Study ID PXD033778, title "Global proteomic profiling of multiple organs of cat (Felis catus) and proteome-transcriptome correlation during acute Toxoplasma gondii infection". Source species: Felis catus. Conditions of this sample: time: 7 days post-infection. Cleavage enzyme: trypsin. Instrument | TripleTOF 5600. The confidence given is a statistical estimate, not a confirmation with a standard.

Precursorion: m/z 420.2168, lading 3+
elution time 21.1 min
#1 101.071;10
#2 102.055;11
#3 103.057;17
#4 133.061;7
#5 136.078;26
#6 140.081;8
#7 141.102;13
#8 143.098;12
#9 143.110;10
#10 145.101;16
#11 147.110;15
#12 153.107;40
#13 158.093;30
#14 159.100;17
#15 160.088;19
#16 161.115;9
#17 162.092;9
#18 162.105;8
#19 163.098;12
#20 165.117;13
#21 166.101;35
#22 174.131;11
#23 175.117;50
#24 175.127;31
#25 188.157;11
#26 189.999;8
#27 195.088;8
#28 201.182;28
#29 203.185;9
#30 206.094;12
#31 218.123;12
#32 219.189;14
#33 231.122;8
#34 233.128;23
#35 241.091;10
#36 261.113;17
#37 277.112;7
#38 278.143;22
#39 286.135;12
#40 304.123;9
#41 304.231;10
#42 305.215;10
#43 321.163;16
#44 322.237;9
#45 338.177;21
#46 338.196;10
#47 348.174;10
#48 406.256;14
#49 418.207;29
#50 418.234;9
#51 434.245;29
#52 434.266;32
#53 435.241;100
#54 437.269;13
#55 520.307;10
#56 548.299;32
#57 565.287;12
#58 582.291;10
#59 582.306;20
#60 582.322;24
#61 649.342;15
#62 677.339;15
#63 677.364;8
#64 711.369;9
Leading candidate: [iTRAQ8plex]-DQEFPYR
Match probability: 0.98
Elemental formula: C50[13C]7H83N14[15N]O17 | Precursor error: -0.9 ppm | Explained intensity: 37% | Organism: Felis catus | Observed mass: 1257.629 Da | Stretches of unproven order: D1-Q2
Fragment ions:
  175.117 y1
  338.177 y2
  435.241 y3
  218.123 y3²⁺
  582.306 y4
  548.299 b2
  677.339 b3
  158.093 y1-NH3
  418.207 y3-NH3
  565.287 y4-NH3
  520.307 a2
  649.342 a3
  101.071 Imm-Q
  102.055 Imm-E
  136.078 Imm-Y
  305.215 cleaved tag